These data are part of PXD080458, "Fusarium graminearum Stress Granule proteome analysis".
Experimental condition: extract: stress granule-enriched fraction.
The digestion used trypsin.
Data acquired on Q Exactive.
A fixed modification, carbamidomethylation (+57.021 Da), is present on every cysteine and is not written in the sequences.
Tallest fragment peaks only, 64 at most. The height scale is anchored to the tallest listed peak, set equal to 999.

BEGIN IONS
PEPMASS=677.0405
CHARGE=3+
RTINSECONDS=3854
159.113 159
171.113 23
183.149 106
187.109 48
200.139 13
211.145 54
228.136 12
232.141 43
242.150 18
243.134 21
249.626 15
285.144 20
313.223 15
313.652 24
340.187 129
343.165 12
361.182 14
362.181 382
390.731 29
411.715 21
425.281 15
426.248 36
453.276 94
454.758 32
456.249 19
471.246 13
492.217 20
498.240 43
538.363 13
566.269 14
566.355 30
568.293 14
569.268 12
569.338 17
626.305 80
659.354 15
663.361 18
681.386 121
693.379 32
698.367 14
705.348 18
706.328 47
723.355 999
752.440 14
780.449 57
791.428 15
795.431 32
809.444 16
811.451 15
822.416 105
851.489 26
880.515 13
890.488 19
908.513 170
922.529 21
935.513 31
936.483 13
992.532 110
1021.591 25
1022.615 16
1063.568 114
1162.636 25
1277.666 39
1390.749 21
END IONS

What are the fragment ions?
* 232.141 = y_2
* 361.182 = y_3
* 498.240 = y_4
* 249.626 = y_4 2+
* 285.144 = y_5 2+
* 626.305 = y_6
* 313.652 = y_6 2+
* 723.355 = y_7
* 362.181 = y_7 2+
* 822.416 = y_8
* 411.715 = y_8 2+
* 935.513 = y_9
* 992.532 = y_10
* 1063.568 = y_11
* 1162.636 = y_12
* 1277.666 = y_13
* 1390.749 = y_14
* 187.109 = b_2
* 705.348 = y_7-H2O
* 706.328 = y_7-NH3
* 890.488 = b_18-H2O 2+
* 159.113 = a_2
* 171.113 = internal-VA
* 183.149 = internal-PI-CO
* 211.145 = internal-PI
* 228.136 = internal-VAG
* 242.150 = internal-AGL
* 243.134 = internal-IE
* 340.187 = internal-PIE
* 343.165 = internal-DVAG
* 471.246 = internal-ELLD
* 566.355 = internal-PIELL
* 681.386 = internal-PIELLD

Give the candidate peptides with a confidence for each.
{"SVPIELLDVAGLVPGAHEGR": "very strong, 99%"}

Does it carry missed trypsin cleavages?
Zero missed sites.

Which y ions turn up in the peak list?
y2, y3, y4, y5, y6, y7, y8, y9, y10, y11, y12, y13 and y14.

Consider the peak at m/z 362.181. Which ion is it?
The peak at m/z 362.181 comes from y_7 2+, that is, the last 7 residues (PGAHEGR), charge 2+.